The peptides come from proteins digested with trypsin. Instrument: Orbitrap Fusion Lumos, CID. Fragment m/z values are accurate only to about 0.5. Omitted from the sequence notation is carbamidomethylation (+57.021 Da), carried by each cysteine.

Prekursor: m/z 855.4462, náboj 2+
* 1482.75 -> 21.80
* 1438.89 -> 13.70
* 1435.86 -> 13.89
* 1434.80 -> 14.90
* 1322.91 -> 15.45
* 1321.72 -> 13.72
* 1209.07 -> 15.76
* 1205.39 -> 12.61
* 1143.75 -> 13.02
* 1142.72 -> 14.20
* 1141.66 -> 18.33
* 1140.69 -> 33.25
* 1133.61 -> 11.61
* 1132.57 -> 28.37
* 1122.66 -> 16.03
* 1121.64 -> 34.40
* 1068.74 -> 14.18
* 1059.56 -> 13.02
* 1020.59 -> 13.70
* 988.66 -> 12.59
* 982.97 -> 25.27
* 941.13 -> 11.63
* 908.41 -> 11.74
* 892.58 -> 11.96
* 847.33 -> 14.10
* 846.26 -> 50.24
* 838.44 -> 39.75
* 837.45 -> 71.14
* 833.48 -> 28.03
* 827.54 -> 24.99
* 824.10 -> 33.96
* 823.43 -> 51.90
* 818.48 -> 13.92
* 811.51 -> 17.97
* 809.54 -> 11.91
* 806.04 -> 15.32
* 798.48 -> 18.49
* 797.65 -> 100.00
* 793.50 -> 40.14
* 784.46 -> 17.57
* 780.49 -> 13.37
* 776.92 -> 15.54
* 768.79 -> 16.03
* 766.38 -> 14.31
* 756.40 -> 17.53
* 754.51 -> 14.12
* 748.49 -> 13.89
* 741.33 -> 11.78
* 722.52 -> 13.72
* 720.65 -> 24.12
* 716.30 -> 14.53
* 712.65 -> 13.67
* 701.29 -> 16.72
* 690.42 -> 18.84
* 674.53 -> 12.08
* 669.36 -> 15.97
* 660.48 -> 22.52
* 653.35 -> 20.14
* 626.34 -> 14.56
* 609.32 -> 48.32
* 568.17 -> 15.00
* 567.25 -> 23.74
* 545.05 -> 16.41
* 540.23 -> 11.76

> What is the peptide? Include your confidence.
  VKDM[Oxidation]VTGAVALAEYAR (prob. 99%)

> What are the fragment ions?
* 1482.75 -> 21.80 y14
* 1438.89 -> 13.70 unknown
* 1435.86 -> 13.89 unknown
* 1434.80 -> 14.90 unknown
* 1322.91 -> 15.45 unknown
* 1321.72 -> 13.72 unknown
* 1209.07 -> 15.76 unknown
* 1205.39 -> 12.61 unknown
* 1143.75 -> 13.02 unknown
* 1142.72 -> 14.20 unknown
* 1141.66 -> 18.33 unknown
* 1140.69 -> 33.25 unknown
* 1133.61 -> 11.61 unknown
* 1132.57 -> 28.37 unknown
* 1122.66 -> 16.03 y11 iso1
* 1121.64 -> 34.40 y11
* 1068.74 -> 14.18 unknown
* 1059.56 -> 13.02 unknown
* 1020.59 -> 13.70 y10
* 988.66 -> 12.59 b10
* 982.97 -> 25.27 unknown
* 941.13 -> 11.63 unknown
* 908.41 -> 11.74 unknown
* 892.58 -> 11.96 y8
* 847.33 -> 14.10 unknown
* 846.26 -> 50.24 p-H2O^2
* 838.44 -> 39.75 unknown
* 837.45 -> 71.14 unknown
* 833.48 -> 28.03 unknown
* 827.54 -> 24.99 unknown
* 824.10 -> 33.96 unknown
* 823.43 -> 51.90 unknown
* 818.48 -> 13.92 b8
* 811.51 -> 17.97 unknown
* 809.54 -> 11.91 unknown
* 806.04 -> 15.32 y15^2
* 798.48 -> 18.49 unknown
* 797.65 -> 100.00 unknown
* 793.50 -> 40.14 y7
* 784.46 -> 17.57 unknown
* 780.49 -> 13.37 unknown
* 776.92 -> 15.54 unknown
* 768.79 -> 16.03 unknown
* 766.38 -> 14.31 unknown
* 756.40 -> 17.53 unknown
* 754.51 -> 14.12 unknown
* 748.49 -> 13.89 unknown
* 741.33 -> 11.78 unknown
* 722.52 -> 13.72 y6
* 720.65 -> 24.12 unknown
* 716.30 -> 14.53 unknown
* 712.65 -> 13.67 unknown
* 701.29 -> 16.72 unknown
* 690.42 -> 18.84 b6
* 674.53 -> 12.08 unknown
* 669.36 -> 15.97 unknown
* 660.48 -> 22.52 unknown
* 653.35 -> 20.14 unknown
* 626.34 -> 14.56 unknown
* 609.32 -> 48.32 y5
* 568.17 -> 15.00 unknown
* 567.25 -> 23.74 unknown
* 545.05 -> 16.41 unknown
* 540.23 -> 11.76 unknown